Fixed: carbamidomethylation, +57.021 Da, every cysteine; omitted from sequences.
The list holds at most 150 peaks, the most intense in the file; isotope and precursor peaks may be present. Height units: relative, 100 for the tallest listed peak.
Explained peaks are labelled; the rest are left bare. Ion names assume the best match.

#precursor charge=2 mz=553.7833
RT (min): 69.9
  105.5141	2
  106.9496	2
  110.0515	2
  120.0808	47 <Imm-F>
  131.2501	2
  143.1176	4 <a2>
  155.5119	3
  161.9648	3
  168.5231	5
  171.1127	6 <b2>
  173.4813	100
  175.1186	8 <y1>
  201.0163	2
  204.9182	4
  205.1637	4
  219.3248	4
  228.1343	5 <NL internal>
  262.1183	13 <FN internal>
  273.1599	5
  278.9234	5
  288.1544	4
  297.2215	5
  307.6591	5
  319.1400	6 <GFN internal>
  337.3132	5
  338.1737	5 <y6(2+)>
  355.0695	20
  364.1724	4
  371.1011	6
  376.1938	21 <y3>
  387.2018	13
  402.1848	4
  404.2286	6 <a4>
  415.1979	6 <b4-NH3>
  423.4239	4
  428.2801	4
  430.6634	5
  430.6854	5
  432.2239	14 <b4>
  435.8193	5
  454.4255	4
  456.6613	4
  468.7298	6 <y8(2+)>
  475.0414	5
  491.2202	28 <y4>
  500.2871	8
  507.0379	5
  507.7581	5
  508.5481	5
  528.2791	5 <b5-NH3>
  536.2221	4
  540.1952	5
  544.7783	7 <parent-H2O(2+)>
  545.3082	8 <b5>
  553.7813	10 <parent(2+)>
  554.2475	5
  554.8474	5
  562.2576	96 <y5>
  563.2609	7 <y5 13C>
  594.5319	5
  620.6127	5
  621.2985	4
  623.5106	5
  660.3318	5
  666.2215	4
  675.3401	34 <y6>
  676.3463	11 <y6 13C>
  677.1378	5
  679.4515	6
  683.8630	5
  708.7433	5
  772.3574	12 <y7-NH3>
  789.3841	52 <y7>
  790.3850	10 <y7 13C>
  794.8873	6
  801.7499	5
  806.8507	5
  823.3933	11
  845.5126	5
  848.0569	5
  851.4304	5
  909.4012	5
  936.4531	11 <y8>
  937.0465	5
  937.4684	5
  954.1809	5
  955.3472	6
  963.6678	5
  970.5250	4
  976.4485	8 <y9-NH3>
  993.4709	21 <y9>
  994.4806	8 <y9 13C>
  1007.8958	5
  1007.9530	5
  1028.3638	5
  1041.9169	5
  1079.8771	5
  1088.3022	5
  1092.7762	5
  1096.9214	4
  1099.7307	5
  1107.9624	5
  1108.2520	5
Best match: LGFNLADNSR - 0.99
Modified residues: none
Formula: C47H75N15O16
Monoisotopic mass: 1105.5516 Da
Precursor error: +0.4 ppm
Intensity explained: 51%
Taxon: Chlamydomonas reinhardtii
Precursor neutral mass: 1105.552 Da

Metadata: Material from Chlamydomonas reinhardtii was analysed. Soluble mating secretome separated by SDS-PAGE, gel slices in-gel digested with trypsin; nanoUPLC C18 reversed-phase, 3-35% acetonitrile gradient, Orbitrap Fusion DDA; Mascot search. Digestion protease: trypsin. The instrument in this experiment was Orbitrap Fusion; ions were fragmented by HCD.